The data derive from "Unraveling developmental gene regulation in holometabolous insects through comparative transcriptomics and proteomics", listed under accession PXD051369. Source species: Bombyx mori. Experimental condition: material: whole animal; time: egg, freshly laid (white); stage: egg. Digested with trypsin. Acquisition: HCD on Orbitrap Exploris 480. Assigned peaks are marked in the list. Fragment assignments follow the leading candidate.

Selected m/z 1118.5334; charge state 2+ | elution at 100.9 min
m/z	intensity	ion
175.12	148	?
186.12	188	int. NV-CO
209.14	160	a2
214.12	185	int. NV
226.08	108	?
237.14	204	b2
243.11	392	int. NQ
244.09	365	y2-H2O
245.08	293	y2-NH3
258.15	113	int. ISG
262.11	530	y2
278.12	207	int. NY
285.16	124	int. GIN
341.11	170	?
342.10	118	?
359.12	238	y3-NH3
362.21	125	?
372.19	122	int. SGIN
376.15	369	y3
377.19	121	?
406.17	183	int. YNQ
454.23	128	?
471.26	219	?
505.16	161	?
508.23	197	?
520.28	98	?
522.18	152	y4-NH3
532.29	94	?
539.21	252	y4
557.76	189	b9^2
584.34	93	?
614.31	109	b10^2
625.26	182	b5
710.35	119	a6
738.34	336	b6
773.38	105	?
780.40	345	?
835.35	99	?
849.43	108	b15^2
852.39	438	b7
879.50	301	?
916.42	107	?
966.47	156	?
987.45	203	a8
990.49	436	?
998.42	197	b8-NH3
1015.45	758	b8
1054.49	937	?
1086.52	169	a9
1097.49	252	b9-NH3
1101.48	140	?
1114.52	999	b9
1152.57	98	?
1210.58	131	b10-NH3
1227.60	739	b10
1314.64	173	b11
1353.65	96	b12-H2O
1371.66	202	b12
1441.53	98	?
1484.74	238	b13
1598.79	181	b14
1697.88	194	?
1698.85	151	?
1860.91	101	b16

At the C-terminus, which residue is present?
Aspartate, written D.

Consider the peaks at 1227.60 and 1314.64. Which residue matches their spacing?
The spacing comes out at 87.04. That corresponds to serine (S), residue mass 87.03.

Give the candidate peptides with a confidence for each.
HVC(cam)NNLNYVISGINVYNQD, 99%

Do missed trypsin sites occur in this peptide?
It has none.

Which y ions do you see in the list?
y2, y3 and y4.

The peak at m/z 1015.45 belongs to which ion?
The peak at m/z 1015.45 belongs to b8, i.e. the first 8 residues (HVCNNLNY), charge 1+.